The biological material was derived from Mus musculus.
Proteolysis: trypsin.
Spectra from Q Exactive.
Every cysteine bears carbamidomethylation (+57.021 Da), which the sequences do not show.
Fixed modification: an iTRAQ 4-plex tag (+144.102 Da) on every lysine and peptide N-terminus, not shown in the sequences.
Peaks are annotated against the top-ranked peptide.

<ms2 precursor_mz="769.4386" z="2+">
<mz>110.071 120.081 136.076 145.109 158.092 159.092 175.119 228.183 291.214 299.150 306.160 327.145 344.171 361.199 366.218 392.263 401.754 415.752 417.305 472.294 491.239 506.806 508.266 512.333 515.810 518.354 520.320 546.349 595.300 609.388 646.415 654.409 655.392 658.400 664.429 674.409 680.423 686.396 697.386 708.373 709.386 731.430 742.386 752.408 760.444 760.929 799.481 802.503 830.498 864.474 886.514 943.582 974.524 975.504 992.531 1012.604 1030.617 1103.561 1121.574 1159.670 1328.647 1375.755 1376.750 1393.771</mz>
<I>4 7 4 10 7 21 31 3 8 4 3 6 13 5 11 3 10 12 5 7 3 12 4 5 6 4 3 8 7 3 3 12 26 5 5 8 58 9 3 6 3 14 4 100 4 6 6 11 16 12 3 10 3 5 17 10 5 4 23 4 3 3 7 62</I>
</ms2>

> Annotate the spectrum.
y1 at 175.119 | y2 at 361.199 | y3 at 508.266 | y4 at 595.300 | y7 at 864.474 | y8 at 992.531 | y9 at 1121.574 | b1 at 417.305 | b2 at 546.349 | b3 at 674.409 | b4 at 731.430 | b5 at 830.498 | b5^2 at 415.752 | b6 at 943.582 | b6^2 at 472.294 | b7 at 1030.617 | b7^2 at 515.810 | y1-NH3 at 158.092 | y2-NH3 at 344.171 | y3-NH3 at 491.239 | y8-H2O at 974.524 | y8-NH3 at 975.504 | y9-H2O at 1103.561 | b7-H2O at 1012.604 | b7-H2O^2 at 506.806 | b8-H2O at 1159.670 | a2 at 518.354 | a3 at 646.415 | a5 at 802.503 | precursor-NH3^2 at 760.929 | immonium F at 120.081 | immonium W at 159.092 | tag ion at 145.109

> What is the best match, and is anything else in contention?
KEQGVLSFWR (confidence 99%)

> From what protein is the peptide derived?
ADP/ATP translocase 2 (Slc25a5, P51881), residues 63 to 72.

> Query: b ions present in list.
b1, b2, b3, b4, b5, b6 and b7.

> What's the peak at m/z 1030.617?
That's b7 at m/z 1030.617, in other words the first 7 residues (KEQGVLS), charge 1+.

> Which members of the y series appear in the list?
y1, y2, y3, y4, y7, y8 and y9.